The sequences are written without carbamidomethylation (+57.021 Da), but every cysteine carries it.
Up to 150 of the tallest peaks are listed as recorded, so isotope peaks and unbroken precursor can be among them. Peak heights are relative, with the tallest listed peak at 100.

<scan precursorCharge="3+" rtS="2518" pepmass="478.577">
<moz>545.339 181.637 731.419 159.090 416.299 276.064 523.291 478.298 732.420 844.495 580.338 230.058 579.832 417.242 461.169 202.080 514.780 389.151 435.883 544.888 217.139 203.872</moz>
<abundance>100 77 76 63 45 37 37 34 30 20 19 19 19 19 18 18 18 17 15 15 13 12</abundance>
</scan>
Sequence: CDLSNLWEIRK (99%)
Chemical formula: C62H100N18O19S | Calculated mass: 1432.7133 Da | Matched intensity: 69% | Bond coverage: 6 of 10 | Protein match: Uncharacterized oxidoreductase YNL181W (PBR1, P53878)
Identified fragments: 545.339 [y4], 731.419 [y5], 159.090 [imm. W], 416.299 [y3], 276.064 [b2], 523.291 [y8++], 732.420 [y5 isotope], 844.495 [y6], 580.338 [y9++ isotope], 579.832 [y9++], 202.080 [int SN], 514.780 [y8-NH3++], 389.151 [b3]

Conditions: The sample is from Saccharomyces cerevisiae. Vacuole isolation from stationary-phase cells; digestion with the Preomics iST kit; label-free DDA on an Orbitrap Eclipse with FAIMS (-45/-65 V); Proteome Discoverer search against UniProt yeast, 1% FDR. Sample conditions: strain: BY4741; material: isolated vacuoles; genotype: vps35 deletion; time: stationary phase. Enzymatic digestion was performed using trypsin. Recorded with HCD fragmentation (instrument: Orbitrap Eclipse).